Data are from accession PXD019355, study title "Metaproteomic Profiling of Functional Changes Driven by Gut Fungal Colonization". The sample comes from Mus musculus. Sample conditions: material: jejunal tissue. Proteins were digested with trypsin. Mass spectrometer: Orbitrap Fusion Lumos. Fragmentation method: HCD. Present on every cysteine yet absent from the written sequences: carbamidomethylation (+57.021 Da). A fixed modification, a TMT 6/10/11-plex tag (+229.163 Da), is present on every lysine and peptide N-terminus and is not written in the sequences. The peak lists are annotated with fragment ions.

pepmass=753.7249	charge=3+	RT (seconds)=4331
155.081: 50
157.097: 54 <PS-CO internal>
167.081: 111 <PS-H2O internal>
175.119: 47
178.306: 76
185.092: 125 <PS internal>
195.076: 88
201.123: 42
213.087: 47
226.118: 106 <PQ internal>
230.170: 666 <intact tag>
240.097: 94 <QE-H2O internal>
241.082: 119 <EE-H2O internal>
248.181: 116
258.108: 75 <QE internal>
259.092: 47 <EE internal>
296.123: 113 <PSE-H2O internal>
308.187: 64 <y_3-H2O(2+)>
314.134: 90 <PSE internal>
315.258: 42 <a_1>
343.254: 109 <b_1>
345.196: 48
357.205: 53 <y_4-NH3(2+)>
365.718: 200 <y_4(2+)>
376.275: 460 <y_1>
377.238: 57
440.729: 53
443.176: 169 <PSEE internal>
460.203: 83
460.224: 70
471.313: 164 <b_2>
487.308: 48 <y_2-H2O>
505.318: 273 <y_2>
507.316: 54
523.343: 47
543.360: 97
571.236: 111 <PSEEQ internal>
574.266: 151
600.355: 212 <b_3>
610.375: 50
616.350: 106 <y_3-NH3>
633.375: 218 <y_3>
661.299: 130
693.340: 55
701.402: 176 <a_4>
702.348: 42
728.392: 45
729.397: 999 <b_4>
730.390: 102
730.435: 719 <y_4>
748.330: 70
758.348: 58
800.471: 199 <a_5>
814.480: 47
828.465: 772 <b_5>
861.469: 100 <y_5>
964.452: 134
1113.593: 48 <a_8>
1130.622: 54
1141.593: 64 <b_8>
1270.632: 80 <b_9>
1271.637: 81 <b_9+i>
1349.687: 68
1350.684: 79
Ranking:
- LQEEVPSEEQMPQEK 99%
PTMs: only the fixed ones
Calculated monoisotopic mass: 2258.1506 Da
Backbone bonds with an ion: 12 of 14
Source protein: Golgi membrane protein 1 (Golm1, Q91XA2)
Position in protein: 207-221
Observed mass: 2258.153 Da
Residues the ladder does not order: P6-E8